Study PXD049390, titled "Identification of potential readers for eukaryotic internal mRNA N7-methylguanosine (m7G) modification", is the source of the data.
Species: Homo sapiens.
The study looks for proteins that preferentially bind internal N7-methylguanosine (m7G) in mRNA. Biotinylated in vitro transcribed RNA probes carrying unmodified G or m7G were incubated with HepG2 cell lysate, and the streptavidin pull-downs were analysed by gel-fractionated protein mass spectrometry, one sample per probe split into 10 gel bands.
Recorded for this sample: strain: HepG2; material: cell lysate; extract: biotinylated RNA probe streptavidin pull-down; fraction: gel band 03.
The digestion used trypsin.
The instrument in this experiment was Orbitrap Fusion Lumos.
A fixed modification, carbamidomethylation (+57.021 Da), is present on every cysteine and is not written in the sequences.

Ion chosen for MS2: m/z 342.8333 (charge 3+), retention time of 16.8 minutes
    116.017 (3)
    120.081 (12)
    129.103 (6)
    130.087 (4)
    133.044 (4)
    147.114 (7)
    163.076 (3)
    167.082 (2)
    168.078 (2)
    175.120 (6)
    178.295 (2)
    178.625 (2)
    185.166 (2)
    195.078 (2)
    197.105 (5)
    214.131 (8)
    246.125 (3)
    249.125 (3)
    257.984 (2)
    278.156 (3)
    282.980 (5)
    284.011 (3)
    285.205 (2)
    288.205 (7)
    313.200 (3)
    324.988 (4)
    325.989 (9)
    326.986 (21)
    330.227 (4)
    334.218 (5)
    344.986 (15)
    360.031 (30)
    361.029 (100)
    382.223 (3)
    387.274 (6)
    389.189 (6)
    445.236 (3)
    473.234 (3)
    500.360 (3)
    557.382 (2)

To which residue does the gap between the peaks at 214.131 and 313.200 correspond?
Difference 99.069, in line with valine (V) (residue mass 99.068).

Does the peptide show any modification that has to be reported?
No, there is none to report.

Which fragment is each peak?
120.081 → F immonium
129.103 → y1-H2O
130.087 → y1-NH3
133.044 → C(cam) immonium
147.114 → y1
197.105 → b2-NH3
214.131 → b2
278.156 → y2
285.205 → a3
313.200 → b3
389.189 → y3-H2O
445.236 → a4
473.234 → b4

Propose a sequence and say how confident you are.
GRVCFEMK
Certainty: 99%

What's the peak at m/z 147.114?
The ion observed at m/z 147.114 is y1. It represents the last residue (K), charge 1+.

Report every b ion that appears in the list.
b2, b3 and b4.

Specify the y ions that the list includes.
y1 and y2.

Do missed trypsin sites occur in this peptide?
The peptide has 1, after R2.